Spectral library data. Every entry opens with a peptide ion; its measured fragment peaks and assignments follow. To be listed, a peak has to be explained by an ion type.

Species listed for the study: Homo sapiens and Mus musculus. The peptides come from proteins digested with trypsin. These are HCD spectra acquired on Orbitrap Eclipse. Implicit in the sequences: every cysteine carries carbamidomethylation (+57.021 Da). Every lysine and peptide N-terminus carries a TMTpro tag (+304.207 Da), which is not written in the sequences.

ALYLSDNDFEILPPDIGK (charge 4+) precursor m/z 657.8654
120.081	22	imm. F
136.075	22	imm. Y
185.092	4	PD-CO internal
201.123	3	LS internal
203.066	4	SD internal
213.087	21	PD internal
230.077	11	DN internal
235.107	5	DF-CO internal
263.102	4	DF internal
277.118	13	FE internal
305.214	12	whole tag
310.140	30	PPD internal
317.109	3	SDN internal
326.171	3	PDI internal
345.104	7	DND internal
348.256	5	a1
376.251	38	b1
377.145	4	NDF internal
392.145	5	DFE internal
417.256	12	y5^2
423.224	5	LPPD internal
432.136	10	SDND internal
451.320	24	y1
461.341	5	a2
465.782	59	y6^2
489.335	67	b2
506.188	3	NDFE internal
508.341	71	y2
621.425	24	y3
624.404	13	a3
652.399	100	b3
736.452	18	y4
737.491	3	a4
765.482	48	b4
833.504	26	y5
852.514	13	b5
930.557	23	y6
967.540	11	b6
1081.583	3	b7
1178.602	3	b8-H2O
1196.609	17	b8
1472.722	6	b10
Certainty: 99%

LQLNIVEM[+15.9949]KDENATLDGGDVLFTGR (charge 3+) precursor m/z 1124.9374
158.092	10	y1-NH3
175.119	21	y1
232.140	11	y2
305.214	36	whole tag
390.303	25	a1
418.299	53	b1
480.257	15	y4
518.363	9	a2
546.357	60	b2
593.339	11	y5
659.441	16	b3
692.409	81	y6
773.483	44	b4
858.569	10	a5
886.569	21	b5
921.478	100	y9
985.635	13	b6
1036.506	10	y10
1037.513	10	y10 13C
1321.671	10	y13
1564.758	20	y15
Certainty: 99%